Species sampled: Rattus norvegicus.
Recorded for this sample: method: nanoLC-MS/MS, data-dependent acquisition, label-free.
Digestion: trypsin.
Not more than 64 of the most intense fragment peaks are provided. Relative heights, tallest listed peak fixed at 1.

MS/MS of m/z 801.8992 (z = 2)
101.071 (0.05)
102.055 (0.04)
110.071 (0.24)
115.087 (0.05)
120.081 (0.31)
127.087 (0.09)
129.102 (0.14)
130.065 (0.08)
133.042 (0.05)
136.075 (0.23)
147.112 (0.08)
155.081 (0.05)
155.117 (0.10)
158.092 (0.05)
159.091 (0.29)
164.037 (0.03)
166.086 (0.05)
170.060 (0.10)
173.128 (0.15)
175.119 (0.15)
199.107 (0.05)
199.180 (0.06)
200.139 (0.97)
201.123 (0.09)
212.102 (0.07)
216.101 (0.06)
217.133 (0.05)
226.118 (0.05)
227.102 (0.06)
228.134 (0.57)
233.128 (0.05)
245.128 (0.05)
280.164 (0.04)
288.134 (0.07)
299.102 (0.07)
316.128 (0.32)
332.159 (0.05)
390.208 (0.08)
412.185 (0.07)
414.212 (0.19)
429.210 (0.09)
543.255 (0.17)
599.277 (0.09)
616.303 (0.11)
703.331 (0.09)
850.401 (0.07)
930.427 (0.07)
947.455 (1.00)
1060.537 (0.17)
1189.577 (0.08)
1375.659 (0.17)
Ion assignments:
ion	m/z
y1 +R	175.119
y3 +NT	390.208
y5 +PE	616.303
y6 +S	703.331
y7 +F	850.401
y8 +P	947.455
y9 +L	1060.537
y10 +E	1189.577
y11 +W	1375.659
b2 +(cam)-GI	228.134
b3 +W	414.212
b4 +E	543.255
y1-NH3	158.092
y5-NH3	599.277
y8-NH3	930.427
a2	200.139
int PE-CO	199.107
int PF-CO	217.133
int PE	227.102
int PF	245.128
int WE-CO	288.134
int WE	316.128
int PFS	332.159
int IWE	429.210
immonium E	102.055
immonium F	120.081
immonium W	159.091
Putative peptide: (cam)-GIWELPFSPENTR (70%); none of these (30%)